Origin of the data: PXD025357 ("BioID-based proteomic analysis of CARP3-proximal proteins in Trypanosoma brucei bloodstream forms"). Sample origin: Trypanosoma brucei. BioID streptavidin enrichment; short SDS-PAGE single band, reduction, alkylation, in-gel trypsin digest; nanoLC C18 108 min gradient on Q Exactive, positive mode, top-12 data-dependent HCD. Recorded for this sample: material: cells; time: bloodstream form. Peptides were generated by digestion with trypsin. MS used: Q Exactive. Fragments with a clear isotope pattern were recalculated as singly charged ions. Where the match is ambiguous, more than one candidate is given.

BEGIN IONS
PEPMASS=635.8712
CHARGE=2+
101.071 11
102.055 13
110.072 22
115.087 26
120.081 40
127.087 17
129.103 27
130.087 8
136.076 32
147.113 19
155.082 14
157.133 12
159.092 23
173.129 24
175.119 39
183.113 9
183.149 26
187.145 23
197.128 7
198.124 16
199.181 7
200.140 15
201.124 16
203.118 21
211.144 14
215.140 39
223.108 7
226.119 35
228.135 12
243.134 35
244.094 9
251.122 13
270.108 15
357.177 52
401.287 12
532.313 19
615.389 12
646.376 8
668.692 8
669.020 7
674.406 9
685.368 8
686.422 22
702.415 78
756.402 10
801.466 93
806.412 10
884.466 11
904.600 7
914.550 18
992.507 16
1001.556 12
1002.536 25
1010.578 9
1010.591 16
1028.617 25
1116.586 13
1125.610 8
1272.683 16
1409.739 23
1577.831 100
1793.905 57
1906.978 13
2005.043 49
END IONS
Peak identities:
E immonium 102.055
y1-H2O 129.103
y1-NH3 130.087
y1 147.113
a2 215.140
internal GLG 228.135
b2 243.134
b3 357.177
y5 532.313
y7 702.415
y10 1028.617
Leading candidate: IENLVGLGNLTK
Assignment confidence: 0.90
Modified residues: none
Theoretical neutral mass: 1269.7293 Da
Mass error: -1.1 ppm
Intensity explained: 23%
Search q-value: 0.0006
Protein: Dynein regulatory complex subunit 3 (Tb06.30P15.410, Q586H5)
Residues: 81-92
Taxon: Trypanosoma brucei
Residues whose order the peaks leave open: I1-E2, L4-V5, G6-L7, G8-T11